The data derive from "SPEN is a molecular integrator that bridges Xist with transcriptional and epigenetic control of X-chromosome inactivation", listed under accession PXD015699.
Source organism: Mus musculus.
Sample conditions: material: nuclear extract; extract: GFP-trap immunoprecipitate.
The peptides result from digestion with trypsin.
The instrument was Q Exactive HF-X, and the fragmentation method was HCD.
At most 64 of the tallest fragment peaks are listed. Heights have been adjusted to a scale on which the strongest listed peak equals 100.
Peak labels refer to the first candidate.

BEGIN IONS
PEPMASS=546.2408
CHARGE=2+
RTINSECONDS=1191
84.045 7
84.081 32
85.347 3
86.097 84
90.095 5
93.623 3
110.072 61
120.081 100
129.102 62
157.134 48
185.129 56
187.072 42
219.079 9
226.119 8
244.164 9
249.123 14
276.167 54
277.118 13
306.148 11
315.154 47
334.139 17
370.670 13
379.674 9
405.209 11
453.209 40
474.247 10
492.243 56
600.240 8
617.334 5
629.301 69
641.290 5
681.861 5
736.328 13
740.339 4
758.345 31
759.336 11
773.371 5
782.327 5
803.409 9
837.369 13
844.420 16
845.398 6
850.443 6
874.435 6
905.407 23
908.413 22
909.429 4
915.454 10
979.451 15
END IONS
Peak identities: 276.17 [y2]; 405.21 [y3]; 492.24 [y4]; 629.30 [y5]; 315.15 [y5(2+)]; 758.35 [y6]; 379.67 [y6(2+)]; 905.41 [y7]; 453.21 [y7(2+)]; 187.07 [b2]; 334.14 [b3]; 600.24 [b5]; 740.34 [y6-H2O]; 370.67 [y6-H2O(2+)]; 306.15 [a3]; 249.12 [internal EF-CO]; 277.12 [internal EF]; 84.05 [E-H2O immonium]; 110.07 [H immonium]; 120.08 [F immonium]
ID: GEFEHSETR (confidence 0.99)
Modified residues: none; Theoretical neutral mass: 1090.4680 Da; Precursor error: -0.8 ppm; Cleavages seen: 6 of 8; Source protein: RNA binding motif protein 6 (Rbm6, S4R1W5); Protein positions: 332-340; Measured neutral mass: 1090.467 Da